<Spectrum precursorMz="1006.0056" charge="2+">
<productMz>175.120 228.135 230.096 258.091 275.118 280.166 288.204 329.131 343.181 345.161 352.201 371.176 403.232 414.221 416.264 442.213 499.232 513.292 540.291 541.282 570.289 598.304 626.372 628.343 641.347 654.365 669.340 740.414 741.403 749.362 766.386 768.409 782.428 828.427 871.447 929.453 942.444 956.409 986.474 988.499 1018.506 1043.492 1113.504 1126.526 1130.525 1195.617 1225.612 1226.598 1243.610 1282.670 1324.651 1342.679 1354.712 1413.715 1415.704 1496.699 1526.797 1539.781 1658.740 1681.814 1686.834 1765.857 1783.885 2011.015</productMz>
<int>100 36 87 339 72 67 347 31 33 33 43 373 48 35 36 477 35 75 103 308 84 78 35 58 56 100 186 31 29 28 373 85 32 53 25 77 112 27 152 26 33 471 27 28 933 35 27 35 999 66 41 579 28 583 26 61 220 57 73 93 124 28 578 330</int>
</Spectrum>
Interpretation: AGVPC[+57.0215]LAVLSGGYPEHDLR (very strong)
Mods: carbamidomethylation on C5; Formula: C88H139N25O27S; Precursor mass error: -1.3 ppm; Explained intensity: 84%; Bonds covered: 16 of 18; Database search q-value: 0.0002; Protein match: Phosphoglycolate phosphatase (gph1, A0ABY3YVZ8); Protein's organism: Streptomyces rimosus; Order taken from the database: A1-V3
Fragment assignments: 175.12 y1, 228.14 b3, 230.10 internal PC[+57.0215]-CO, 258.09 internal PC[+57.0215], 288.20 y2, 345.16 internal C[+57.0215]LA, 371.18 internal PC[+57.0215]L, 403.23 y3, 442.21 internal PC[+57.0215]LA, 540.29 y4, 541.28 internal PC[+57.0215]LAV, 598.30 b6, 641.35 a7, 654.37 internal PC[+57.0215]LAVL, 669.34 b7, 740.41 a8, 749.36 y6-NH3, 766.39 y6, 768.41 b8, 929.45 y7, 986.47 y8, 1043.49 y9, 1113.50 y10-NH3, 1130.53 y10, 1243.61 y11, 1342.68 b14, 1413.72 y13, 1526.80 y14, 1686.83 y15, 1783.89 y16, 2011.02 precursor

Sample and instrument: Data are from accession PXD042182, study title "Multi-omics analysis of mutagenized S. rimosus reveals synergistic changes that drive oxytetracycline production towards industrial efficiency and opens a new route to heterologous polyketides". In terms of species, the sample is from Streptomyces rimosus subsp. rimosus. Experimental condition: material: cells. Protein digestion was performed with trypsin. Spectra from Q Exactive HF. Processing: isotope clusters collapsed and converted to charge 1; other peaks left as measured.